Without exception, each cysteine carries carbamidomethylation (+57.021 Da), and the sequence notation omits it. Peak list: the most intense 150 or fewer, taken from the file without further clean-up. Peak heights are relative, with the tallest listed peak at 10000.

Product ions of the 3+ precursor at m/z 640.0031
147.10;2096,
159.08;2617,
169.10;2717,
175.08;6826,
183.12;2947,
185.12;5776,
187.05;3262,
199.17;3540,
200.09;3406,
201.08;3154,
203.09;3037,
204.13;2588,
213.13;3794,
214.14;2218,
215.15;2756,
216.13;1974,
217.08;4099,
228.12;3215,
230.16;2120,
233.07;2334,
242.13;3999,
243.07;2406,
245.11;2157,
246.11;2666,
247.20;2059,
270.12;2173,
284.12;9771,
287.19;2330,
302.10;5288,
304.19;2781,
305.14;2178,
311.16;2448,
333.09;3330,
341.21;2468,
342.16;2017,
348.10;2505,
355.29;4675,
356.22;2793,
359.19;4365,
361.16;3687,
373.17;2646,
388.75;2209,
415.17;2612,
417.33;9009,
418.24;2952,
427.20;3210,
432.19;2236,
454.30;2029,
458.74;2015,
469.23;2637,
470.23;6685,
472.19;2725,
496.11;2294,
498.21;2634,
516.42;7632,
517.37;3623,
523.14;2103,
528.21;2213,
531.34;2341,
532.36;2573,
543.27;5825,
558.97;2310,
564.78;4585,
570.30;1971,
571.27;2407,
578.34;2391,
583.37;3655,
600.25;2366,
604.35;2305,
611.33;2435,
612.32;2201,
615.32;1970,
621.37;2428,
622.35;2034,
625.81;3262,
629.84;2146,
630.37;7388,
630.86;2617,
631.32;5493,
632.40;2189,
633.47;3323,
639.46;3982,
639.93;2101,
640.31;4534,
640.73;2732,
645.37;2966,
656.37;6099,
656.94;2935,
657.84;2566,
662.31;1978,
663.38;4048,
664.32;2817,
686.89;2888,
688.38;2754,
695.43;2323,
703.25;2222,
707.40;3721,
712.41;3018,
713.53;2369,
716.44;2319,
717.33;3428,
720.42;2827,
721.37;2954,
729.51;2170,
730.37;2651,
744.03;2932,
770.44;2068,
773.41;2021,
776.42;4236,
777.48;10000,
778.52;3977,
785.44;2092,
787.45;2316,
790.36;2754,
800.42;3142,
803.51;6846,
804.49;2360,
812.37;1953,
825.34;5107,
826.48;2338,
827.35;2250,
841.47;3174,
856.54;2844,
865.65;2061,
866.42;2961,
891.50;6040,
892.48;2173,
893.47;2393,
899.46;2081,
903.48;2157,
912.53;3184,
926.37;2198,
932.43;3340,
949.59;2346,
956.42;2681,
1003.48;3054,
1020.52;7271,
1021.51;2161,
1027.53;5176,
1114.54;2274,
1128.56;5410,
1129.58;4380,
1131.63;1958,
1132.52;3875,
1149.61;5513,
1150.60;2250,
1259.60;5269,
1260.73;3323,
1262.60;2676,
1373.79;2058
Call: DSVIQIIEENGGFVIER, probability 0.99
Modifications: none; Elemental formula: C84H136N22O29; Monoisotopic mass: 1916.9844 Da; Precursor error: +1.6 ppm; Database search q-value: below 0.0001; Protein's organism: Nitrosopumilus maritimus; Measured neutral mass: 1916.987 Da
What each peak is:
777.48 y7
284.12 b3-H2O
417.33 y3
516.42 y4
1020.52 y9
175.08 y1
656.37 b6
891.50 y8
543.27 b5
185.12 b2-H2O
1149.61 y10
302.10 b3
1027.53 b9
663.38 y5
778.52 y7 13C
203.09 b2
645.37 y5-H2O
418.24 y3 13C
720.42 y6
304.19 y2
688.38 y12^2
1262.60 y11
415.17 b4
571.27 b10^2
287.19 y2-NH3
1150.60 y10 13C
892.48 y8 13C
1021.51 y9 13C

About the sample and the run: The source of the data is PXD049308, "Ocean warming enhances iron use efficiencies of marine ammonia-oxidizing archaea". The sample derives from Nitrosopumilus maritimus SCM1. Sample details: strain: SCM1; material: whole cells; medium: trace metal clean medium with 1 mM ammonia. The peptides result from digestion with trypsin. Analysis was carried out on Orbitrap Fusion. MS2 resolution: low (0.5 m/z tolerance).